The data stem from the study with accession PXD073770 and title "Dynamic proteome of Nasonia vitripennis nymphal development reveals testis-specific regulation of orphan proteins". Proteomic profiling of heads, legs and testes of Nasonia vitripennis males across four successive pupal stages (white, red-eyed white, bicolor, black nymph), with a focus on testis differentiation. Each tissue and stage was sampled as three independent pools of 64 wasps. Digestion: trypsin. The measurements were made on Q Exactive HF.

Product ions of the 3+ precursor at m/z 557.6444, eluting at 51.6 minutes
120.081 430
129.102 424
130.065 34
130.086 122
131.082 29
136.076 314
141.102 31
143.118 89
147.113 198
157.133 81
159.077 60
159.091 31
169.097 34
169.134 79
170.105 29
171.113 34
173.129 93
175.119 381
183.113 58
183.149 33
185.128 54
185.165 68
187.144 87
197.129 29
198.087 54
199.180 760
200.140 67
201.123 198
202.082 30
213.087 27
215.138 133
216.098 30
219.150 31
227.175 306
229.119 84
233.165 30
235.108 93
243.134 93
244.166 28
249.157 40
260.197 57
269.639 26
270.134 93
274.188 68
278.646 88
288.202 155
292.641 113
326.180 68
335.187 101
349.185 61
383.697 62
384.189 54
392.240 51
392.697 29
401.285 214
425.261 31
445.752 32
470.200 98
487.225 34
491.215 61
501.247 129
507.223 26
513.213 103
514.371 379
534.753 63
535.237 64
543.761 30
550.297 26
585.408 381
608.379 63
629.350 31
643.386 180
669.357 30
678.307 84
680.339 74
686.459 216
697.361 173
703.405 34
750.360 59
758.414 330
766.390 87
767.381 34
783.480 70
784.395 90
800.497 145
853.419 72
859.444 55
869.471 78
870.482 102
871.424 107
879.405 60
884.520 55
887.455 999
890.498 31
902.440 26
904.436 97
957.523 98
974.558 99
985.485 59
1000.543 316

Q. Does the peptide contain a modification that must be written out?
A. Nope.

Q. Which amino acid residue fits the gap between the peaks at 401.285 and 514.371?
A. The two peaks differ by 113.086; this matches leucine or isoleucine (L/I), residue mass 113.084.

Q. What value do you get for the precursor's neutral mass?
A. First m/z − 1.00728, then × 3: 1669.911 Da.

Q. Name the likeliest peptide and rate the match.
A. QDRSPLSSNTALIIR, 99%

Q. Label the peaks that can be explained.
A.
175.119 y1
216.098 a2
235.108 b4-H2O++
288.202 y2
292.641 b5++
349.185 b6++
383.697 b7-H2O++
384.189 b7-NH3++
392.240 y7-NH3++
392.697 b7++
401.285 y3
470.200 b4-NH3
487.225 b4
514.371 y4
534.753 b10-H2O++
543.761 b10++
585.408 y5
680.339 b6-NH3
686.459 y6
697.361 b6
766.390 b7-H2O
783.480 y7-NH3
784.395 b7
800.497 y7
853.419 b8-H2O
871.424 b8
957.523 y9-NH3
974.558 y9

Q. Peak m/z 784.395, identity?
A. Peak m/z 784.395 -> b7: the first 7 residues (QDRSPLS), charge 1+.